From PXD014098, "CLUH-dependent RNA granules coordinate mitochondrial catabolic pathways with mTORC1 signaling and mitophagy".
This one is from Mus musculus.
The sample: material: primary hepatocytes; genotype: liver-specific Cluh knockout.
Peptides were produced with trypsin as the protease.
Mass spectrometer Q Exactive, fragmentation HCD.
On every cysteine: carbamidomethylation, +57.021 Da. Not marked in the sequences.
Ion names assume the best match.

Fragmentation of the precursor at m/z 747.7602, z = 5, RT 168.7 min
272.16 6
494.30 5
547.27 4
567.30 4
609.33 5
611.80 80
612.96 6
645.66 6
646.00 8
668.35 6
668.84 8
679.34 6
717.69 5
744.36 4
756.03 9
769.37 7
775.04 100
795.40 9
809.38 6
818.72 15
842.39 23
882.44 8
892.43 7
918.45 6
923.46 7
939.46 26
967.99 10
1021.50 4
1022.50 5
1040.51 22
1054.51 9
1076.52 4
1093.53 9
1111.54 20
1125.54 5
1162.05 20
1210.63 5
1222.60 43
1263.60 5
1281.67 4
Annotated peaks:
y4	494.30
y10-H2O 2+	547.27
y5	609.33
b19 3+	645.66
b19 3+ M+1	646.00
b20 3+	679.34
b21 3+	717.69
prec-NH3 5+	744.36
b22 3+	756.03
b23 3+	775.04
y6	795.40
b24 3+	818.72
b25 3+	842.39
y7	882.44
b18 2+	918.45
y8	939.46
b19 2+	967.99
y9-H2O	1022.50
y9	1040.51
y31 3+	1093.53
y10	1111.54
b23 2+	1162.05
y11	1210.63
ID: GDRAGVLAGHDNRVSCLGVTDDGMAVATGSWDSFLK
Certainty: strong, 90%
PTMs: only the fixed ones; Calculated monoisotopic mass: 3733.7577 Da; Share of listed intensity explained: 61%; Bond coverage: 16 of 35; Source protein: Guanine nucleotide-binding protein G(I)/G(S)/G(T) subunit beta-2 (Gnb2, P62880); Order not fixed by the main ion series: G1-G5, V6-G18, S33-K36
Apparently also in the isolation window: SAIPAMQLDCFIK [z=2] - b3 272.16, y4 567.30, y7 923.46, y8 1054.51, y9 1125.54, y10 1222.60